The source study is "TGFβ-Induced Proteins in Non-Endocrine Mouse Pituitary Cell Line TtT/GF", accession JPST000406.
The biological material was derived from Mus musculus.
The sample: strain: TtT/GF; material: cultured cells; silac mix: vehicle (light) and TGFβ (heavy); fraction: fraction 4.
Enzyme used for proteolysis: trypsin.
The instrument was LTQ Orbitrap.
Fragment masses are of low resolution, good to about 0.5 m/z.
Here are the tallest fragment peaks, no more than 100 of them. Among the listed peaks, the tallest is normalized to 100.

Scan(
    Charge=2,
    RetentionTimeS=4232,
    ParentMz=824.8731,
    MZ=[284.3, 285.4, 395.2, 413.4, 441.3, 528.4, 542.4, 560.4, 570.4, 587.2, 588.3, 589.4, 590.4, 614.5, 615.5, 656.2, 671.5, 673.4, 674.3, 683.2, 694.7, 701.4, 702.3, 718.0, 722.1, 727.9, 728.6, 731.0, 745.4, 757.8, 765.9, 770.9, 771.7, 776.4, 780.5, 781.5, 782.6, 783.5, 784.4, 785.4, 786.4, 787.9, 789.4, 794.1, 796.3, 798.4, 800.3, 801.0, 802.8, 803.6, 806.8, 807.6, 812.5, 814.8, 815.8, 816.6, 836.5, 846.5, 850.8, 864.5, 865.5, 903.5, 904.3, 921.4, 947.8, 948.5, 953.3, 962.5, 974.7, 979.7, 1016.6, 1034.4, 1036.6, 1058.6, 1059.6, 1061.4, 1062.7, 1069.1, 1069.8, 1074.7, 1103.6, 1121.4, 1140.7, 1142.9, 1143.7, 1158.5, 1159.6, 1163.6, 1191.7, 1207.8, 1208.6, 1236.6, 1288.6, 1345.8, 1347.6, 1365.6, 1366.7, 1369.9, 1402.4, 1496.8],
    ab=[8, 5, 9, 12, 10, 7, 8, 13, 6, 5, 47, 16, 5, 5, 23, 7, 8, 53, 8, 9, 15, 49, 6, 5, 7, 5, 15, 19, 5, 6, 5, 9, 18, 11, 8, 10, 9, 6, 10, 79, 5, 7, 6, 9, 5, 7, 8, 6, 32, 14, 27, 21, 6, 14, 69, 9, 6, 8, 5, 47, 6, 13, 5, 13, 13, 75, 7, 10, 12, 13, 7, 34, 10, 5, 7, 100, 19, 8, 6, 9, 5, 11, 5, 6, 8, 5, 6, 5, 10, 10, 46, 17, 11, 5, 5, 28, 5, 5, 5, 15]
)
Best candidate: GMDHFLYGLSDEMK(+6) (prob. 99%)
PTMs: a heavy SILAC label on K14
Chemical formula: C66[13C]6H107N17O23S2
Calculated monoisotopic mass: 1647.7368 Da
Precursor error: -3.1 ppm
Intensity explained: 62%
Bond coverage: 12 of 13
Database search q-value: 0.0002
Protein: Presequence protease, mitochondrial (Pitrm1, Q8K411)
Position in protein: 972-985
Protein's organism: Mus musculus
Annotation:
y2: 284.3
y3-18: 395.2
y3: 413.4
b4: 441.3
y4: 528.4
a5: 560.4
b5-18: 570.4
b5: 588.3
b5+i: 589.4
y5: 615.5
y11^2 or a6: 673.4
b6: 701.4
b6+i: 702.3
y6: 728.6
y12^2: 731.0
y7: 785.4
y7+i: 786.4
precursor-18^2: 815.8
a7: 836.5
b7-18: 846.5
b7: 864.5
b7+i: 865.5
b8-18: 903.5
b8-18+i: 904.3
b8: 921.4
y8: 948.5
b9-18: 1016.6
b9: 1034.4
y9: 1061.4
b10-18: 1103.6
b10: 1121.4
y10-17: 1191.7
y10: 1208.6
b11: 1236.6
y11: 1345.8
b12-18: 1347.6
b12: 1365.6
b12+i: 1366.7
b13: 1496.8